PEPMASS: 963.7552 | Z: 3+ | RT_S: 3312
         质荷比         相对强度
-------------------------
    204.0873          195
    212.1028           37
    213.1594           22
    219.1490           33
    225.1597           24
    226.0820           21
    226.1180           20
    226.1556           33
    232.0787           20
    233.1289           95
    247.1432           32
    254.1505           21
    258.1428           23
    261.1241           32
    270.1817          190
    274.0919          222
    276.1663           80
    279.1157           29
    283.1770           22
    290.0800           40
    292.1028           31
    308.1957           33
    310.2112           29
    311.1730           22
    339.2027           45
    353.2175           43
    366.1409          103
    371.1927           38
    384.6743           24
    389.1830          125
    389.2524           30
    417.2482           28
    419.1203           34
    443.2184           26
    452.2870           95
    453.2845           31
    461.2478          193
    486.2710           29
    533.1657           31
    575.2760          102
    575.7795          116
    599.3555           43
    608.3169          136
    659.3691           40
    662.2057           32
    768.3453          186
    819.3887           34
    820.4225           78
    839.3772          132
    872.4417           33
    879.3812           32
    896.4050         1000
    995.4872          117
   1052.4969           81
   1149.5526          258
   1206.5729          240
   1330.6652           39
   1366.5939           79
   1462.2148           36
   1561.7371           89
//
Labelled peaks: y2+ 276.1663, y4+ 461.2478, y5+ 608.3169, y6+ 768.3453, y6++ 384.6743, y7+ 839.3772, y8+ 896.4050, y9+ 995.4872, y10+ 1052.4969, y11+ 1149.5526, y11++ 575.2760, y12+ 1206.5729, y13+ 1366.5939, b3+ 270.1817, b4+ 417.2482, y8-NH3+ 879.3812, a4+ 389.2524, internal GPG 212.1028, internal LV 213.1594, internal VF-CO 219.1490, internal VF 247.1432, internal PGV 254.1505, internal FM 279.1157, internal C(+57.02)E 290.0800, internal GPGV 311.1730, internal C(+57.02)EE 419.1203, internal C(+57.02)EEN 533.1657, y11++ 13C 575.7795
Best hit: GLVFMSIC(+57.02)EENENC(+57.02)GPGVGAC(+57.02)FGQTR
Conf.: almost certain
PTMs: carbamidomethylation on C8, carbamidomethylation on C14 and carbamidomethylation on C21 | Calculated monoisotopic mass: 2888.2350 Da | Explained intensity: 65% | Cleavages seen: 13 of 25 | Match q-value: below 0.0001 | Protein match: Cation-independent mannose-6-phosphate receptor (Igf2r, Q07113) | Protein positions: 1539-1564 | Taxon: Mus musculus | Observed mass: 2888.244 Da

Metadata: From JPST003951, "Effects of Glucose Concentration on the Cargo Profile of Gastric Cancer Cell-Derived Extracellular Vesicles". The sample was prepared from Mus musculus. Conditions of this sample: strain: GAN-KP gastric cancer cells; material: extracellular vesicles from conditioned medium. The proteins were cleaved with trypsin. These spectra were measured on Q Exactive.